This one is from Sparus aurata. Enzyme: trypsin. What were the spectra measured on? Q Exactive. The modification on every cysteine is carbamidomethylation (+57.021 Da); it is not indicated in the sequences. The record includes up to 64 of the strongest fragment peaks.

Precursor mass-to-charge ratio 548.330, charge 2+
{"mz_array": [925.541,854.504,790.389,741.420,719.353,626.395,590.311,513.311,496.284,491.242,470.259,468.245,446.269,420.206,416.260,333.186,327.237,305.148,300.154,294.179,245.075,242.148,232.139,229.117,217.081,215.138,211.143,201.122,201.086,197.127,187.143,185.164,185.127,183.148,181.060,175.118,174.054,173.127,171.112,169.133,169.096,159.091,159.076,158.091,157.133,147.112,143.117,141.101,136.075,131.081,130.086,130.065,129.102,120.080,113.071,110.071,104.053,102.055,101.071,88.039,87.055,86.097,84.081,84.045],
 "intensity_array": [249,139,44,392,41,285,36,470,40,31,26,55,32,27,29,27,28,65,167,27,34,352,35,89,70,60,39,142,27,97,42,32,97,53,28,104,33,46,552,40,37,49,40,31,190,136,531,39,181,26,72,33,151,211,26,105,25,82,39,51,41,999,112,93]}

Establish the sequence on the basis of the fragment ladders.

Neutral mass 1094.645 Da (precursor m/z 548.330, 2+).

y ions, from the C-terminus, starting at water plus a proton (19.018):
y1 175.118: +156.100 = R
y2 232.139: +57.021 = G
y4 416.260: +184.121 = a gap consistent with A + L/I
y5 513.311: +97.051 = P
y6 626.395: +113.084 = L/I
y7 741.420: +115.025 = D
y8 854.504: +113.084 = L/I
y9 925.541: +71.037 = A
The gap from the last y ion to the whole peptide (MH+) is 170.11, which corresponds to a gap consistent with A + V, or G + L/I

We read the b series from the N-terminus, starting from a proton (1.007):
b2 171.112: +170.105 = a gap consistent with A + V, or G + L/I
b3 242.148: +71.036 = A
b5 470.259: +228.111 = a gap consistent with D + L/I, or E + V, or M + P

So far the sequence reads (170.105 Da)ALDLP(184.121 Da)GR, with masses in place of the unread parts. Read L as L or I.

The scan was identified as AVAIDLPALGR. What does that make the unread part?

The gap of 170.105 is AV, calculated 170.106.
The gap of 184.121 is AL, calculated 184.121.
Whole peptide: calculated 1094.645 Da, measured 1094.645.

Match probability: 0.99
Fragment ions: 86.10: imm. L/I, 88.04: imm. D, 141.10: internal PA-CO, 143.12: a2, 157.13: internal AI-CO, 158.09: y1-NH3, 169.10: internal PA, 171.11: b2, 175.12: y1, 183.15: internal LP-CO, 185.13: internal AI, 201.12: internal ID-CO, 211.14: internal LP, 229.12: internal ID, 232.14: y2, 242.15: b3, 300.15: internal AID, 416.26: y4, 470.26: b5, 496.28: y5-NH3, 513.31: y5, 626.40: y6, 741.42: y7, 854.50: y8, 925.54: y9